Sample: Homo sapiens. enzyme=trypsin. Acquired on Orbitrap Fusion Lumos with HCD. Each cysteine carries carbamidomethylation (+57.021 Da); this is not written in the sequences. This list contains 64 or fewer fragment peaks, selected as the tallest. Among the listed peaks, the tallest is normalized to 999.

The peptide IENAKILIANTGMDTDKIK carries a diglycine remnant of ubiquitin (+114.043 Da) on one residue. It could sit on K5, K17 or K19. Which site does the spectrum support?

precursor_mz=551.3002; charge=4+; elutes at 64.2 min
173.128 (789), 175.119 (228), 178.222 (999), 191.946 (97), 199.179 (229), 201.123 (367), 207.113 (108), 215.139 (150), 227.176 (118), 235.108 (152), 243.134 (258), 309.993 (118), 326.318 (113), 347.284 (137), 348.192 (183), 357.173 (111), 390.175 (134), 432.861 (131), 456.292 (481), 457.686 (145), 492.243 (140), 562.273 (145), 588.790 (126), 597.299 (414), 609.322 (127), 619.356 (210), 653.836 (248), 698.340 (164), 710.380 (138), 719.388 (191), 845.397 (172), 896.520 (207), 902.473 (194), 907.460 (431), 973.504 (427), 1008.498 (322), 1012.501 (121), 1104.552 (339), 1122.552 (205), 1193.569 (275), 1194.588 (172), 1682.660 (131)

Answer: K5 (IENAK[GG]ILIANTGMDTDKIK). Placement on K5 fits y11++ at 597.299, y8 at 907.460 and y9 at 1008.498; placement on K17 does not. K5, not K19, is consistent with y11++ at 597.299, y8 at 907.460 and y9 at 1008.498.

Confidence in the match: 99%
Peaks accounted for: 215.139 -> a2; 243.134 -> b2; 357.173 -> b3; 588.790 -> y11-NH3++; 597.299 -> y11++; 653.836 -> y12++; 710.380 -> y13++; 719.388 -> y6; 896.520 -> b7; 907.460 -> y8; 1008.498 -> y9; 1104.552 -> y10-H2O; 1122.552 -> y10; 1193.569 -> y11